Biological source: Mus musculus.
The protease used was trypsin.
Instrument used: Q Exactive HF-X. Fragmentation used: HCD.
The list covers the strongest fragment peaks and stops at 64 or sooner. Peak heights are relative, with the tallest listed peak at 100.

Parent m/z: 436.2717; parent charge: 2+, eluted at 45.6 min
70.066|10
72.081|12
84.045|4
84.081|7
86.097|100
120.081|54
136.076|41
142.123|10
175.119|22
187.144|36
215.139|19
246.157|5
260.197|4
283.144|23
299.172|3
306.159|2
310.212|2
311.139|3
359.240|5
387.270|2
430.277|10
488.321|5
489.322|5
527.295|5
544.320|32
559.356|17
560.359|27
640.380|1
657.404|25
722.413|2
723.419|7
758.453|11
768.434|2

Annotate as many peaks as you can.
y1 +R at 175.119 | y2 +A at 246.157 | y3 +L at 359.240 | y4 +A at 430.277 | y5 +N at 544.320 | y6 +I at 657.404 | y7 +T at 758.453 | b2 +LT at 215.139 | y5-NH3 at 527.295 | y6-NH3 at 640.380 | b3-H2O at 310.212 | a2 at 187.144 | INA internal at 299.172 | immonium L/I at 86.097

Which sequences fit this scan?
1. LTINALAR - 0.99

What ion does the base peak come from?
Peak m/z 86.097 -> immonium L/I: the immonium ion of leucine or isoleucine.

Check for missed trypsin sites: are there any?
None present.

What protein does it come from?
MORC family CW-type zinc finger protein 4 (Morc4, Q8BMD7), residues 387 to 394.